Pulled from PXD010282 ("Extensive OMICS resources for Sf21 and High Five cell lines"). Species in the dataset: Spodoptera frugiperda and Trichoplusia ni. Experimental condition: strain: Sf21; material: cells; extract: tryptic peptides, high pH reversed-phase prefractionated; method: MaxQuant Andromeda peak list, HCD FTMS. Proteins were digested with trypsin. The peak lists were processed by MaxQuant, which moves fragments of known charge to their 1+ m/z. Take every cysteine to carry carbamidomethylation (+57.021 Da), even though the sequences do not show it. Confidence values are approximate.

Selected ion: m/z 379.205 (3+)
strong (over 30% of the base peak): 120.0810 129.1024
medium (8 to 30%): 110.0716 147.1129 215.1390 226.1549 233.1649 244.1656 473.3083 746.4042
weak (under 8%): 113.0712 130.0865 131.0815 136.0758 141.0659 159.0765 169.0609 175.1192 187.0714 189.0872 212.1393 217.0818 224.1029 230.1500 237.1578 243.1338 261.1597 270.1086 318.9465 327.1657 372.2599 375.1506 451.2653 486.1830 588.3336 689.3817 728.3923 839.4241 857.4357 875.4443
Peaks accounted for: 147.11 = y1, 244.17 = y2, 372.26 = y3, 473.31 = y4, 237.16 = y4²⁺, 588.33 = y5, 689.38 = y6, 746.40 = y7, 875.44 = y8, 261.16 = b2, 129.10 = y1-H2O, 130.09 = y1-NH3, 226.15 = y2-H2O, 728.39 = y7-H2O, 857.44 = y8-H2O, 233.16 = a2, 131.08 = GT-CO internal, 141.07 = GT-H2O internal, 159.08 = GT internal, 169.06 = EG-H2O internal, 187.07 = EG internal, 189.09 = TD-CO internal, 212.14 = TK-H2O internal, 215.14 = LE-CO internal, 217.08 = TD internal, 230.15 = TK internal, 243.13 = LE internal, 375.15 = GTDT internal, 120.08 = immonium F
Call: FLEGTDTKPK
Confidence: very high, 99%
Other contenders: nothing close
Molecular formula: C51H82N12O17
Explained intensity: 89%
Cleavages seen: 8 of 9
Residues whose order the peaks leave open: F1-L2